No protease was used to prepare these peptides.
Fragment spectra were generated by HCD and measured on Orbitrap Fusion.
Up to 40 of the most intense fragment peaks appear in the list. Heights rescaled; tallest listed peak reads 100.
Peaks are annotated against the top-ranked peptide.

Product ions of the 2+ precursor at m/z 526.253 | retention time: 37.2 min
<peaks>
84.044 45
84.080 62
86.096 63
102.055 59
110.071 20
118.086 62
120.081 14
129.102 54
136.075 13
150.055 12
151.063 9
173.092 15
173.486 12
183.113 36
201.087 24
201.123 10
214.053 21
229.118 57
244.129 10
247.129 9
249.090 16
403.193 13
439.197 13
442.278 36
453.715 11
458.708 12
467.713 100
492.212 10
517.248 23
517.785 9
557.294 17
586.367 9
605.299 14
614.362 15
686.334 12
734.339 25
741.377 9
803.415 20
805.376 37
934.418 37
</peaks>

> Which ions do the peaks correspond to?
{"118.086": "y1", "247.129": "y2", "803.415": "y7", "249.090": "b2", "492.212": "b4", "605.299": "b5", "734.339": "b6", "805.376": "b7", "403.193": "b7(2+)", "934.418": "b8", "467.713": "b8(2+)", "229.118": "y2-H2O", "741.377": "b7-CH4SO", "458.708": "b8-H2O(2+)", "517.248": "precursor-H2O(2+)", "173.092": "internal EA-CO", "201.087": "internal EA", "244.129": "internal KD", "84.044": "immonium E-H2O", "84.080": "immonium K-NH3", "86.096": "immonium L/I", "102.055": "immonium E"}

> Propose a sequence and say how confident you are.
TM(ox)KDLEAEV
Confidence in the match: 0.99

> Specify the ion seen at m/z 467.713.
Peak at m/z 467.713, assigned b8(2+): the first 8 residues (TMKDLEAE), charge 2+.

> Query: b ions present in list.
b2, b4, b5, b6, b7 and b8.